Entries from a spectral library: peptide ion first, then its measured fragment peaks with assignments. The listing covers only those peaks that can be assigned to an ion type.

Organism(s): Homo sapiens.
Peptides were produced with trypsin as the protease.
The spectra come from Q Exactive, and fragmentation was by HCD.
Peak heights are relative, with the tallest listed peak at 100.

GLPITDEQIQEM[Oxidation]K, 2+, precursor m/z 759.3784
129.102 (37)(y1-H2O) 130.086 (14)(y1-NH3) 143.118 (85)(a2) 147.113 (26)(y1) 171.113 (23)(b2)
268.166 (70)(b3) 294.147 (49)(y2) 312.193 (28)(internal PIT) 405.184 (23)(y3-H2O) 423.193 (33)(y3)
427.220 (44)(internal PITD) 534.231 (32)(y4-NH3) 551.251 (45)(y4) 664.327 (22)(y5) 665.820 (42)(y11-NH3++)
674.327 (46)(y11++) 684.322 (28)(internal PITDEQ) 921.430 (17)(y7) 1036.470 (32)(y8) 1037.476 (37)(y8 isotope)
1137.509 (100)(y9)
Est. probability: 99%

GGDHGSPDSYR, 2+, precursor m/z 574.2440
110.072 (55)(immonium H) 136.076 (38)(immonium Y) 158.092 (11)(y1-NH3) 175.119 (42)(y1) 185.092 (8)(internal SP)
195.088 (9)(internal HG) 339.141 (51)(a4) 367.135 (26)(b4) 396.165 (9)(a5) 424.156 (21)(b5)
425.214 (53)(y3) 450.703 (8)(y8-H2O++) 459.706 (58)(y8++) 511.189 (24)(b6) 637.294 (49)(y5)
723.268 (13)(b8) 724.326 (30)(y6) 781.346 (100)(y7)
Est. probability: 99%